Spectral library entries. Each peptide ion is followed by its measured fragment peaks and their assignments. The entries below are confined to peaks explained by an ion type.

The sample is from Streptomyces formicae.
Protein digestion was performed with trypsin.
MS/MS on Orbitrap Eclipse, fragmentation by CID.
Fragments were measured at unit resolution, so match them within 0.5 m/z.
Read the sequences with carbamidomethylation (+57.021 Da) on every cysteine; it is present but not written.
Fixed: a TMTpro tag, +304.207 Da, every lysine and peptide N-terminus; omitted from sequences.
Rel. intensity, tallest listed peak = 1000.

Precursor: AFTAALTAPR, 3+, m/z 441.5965
383.68	1000 b5^2
490.75	727 b7^2
766.41	528 b5
343.16	518 y3
435.58	499 precursor-H2O^3
348.18	309 a1
557.30	302 y5
695.38	289 b4
305.63	231 y6-H2O^2
517.29	215 b8-H2O^2
272.18	212 y2
255.07	211 y2-NH3
610.32	162 y6-H2O
767.41	151 b5 isotope
270.16	126 y5-H2O^2
624.36	115 b3
341.16	114 y7-H2O^2
279.15	108 y5^2
696.39	91 b4 isotope
628.32	62 y6
606.36	61 b3-H2O
427.23	60 y4-NH3
175.09	58 y1
526.28	56 b8^2
558.29	53 y5 isotope
314.65	52 y6^2
376.17	51 b1
523.34	47 b2
350.20	41 y7^2
611.49	35 y6-H2O isotope
625.35	34 b3 isotope
Estimated confidence: 99%

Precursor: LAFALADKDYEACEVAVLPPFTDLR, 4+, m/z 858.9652
845.53	1000 y7
846.45	478 y7 isotope
959.03	179 b12^2
958.52	151 y8
923.48	141 b11^2
777.69	133 b9^2
1057.64	78 y9
1294.70	64 b18^2
1188.64	53 b16^2
1103.58	52 b14^2
1128.64	51 y10
1058.65	48 y9 isotope
820.51	42 b5
Estimated confidence: 99%